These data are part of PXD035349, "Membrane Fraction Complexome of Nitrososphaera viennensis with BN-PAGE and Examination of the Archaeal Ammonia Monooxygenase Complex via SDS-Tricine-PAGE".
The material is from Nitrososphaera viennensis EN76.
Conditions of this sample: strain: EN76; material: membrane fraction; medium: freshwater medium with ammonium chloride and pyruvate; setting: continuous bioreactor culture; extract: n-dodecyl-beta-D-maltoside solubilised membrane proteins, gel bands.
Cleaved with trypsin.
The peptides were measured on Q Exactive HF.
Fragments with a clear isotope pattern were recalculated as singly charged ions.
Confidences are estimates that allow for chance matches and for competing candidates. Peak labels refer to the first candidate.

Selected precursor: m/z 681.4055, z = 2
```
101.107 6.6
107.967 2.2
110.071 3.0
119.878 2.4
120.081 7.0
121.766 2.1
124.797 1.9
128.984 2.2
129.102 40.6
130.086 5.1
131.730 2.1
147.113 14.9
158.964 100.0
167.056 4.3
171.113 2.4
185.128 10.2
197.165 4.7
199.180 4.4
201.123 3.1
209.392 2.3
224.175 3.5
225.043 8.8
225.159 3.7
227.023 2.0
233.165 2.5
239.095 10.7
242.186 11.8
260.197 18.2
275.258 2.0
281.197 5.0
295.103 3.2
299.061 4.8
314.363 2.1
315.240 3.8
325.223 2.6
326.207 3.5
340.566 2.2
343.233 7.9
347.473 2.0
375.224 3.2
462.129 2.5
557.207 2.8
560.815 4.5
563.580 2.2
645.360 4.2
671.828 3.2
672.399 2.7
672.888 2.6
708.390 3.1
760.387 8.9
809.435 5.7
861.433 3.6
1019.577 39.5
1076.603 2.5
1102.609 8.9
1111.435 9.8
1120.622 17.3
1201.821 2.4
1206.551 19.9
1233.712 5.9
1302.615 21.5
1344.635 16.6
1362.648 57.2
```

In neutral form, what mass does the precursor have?
By the relation M = (m/z − 1.00728) × 2, M is 1360.796 Da.

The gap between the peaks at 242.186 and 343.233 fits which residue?
The residue mass of threonine (T) is 101.048, which matches the gap of 101.047.

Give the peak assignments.
129.102 y1-H2O+ | 1019.577 y9+ | 260.197 y2+ | 1120.622 y10+ | 147.113 y1+ | 242.186 b2+ | 1102.609 b10+ | 343.233 b3+ | 120.081 immonium F | 101.107 a1+ | 1233.712 y11+ | 809.435 y7+ | 130.086 y1-NH3+ | 560.815 y10++ | 645.360 internal PLTSFV | 315.240 a3+ | 225.159 b2-NH3+ | 326.207 b3-NH3+ | 224.175 b2-H2O+ | 375.224 y3+ | 708.390 y6+ | 672.399 prec-H2O++ | 325.223 b3-H2O+ | 672.888 prec-NH3++

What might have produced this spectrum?
#1 KLTPLTSFVDIK [99%]

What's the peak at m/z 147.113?
The signal at m/z 147.113 is annotated y1+: the last residue (K), charge 1+.

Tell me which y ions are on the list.
y1, y2, y3, y6, y7, y9, y10 and y11.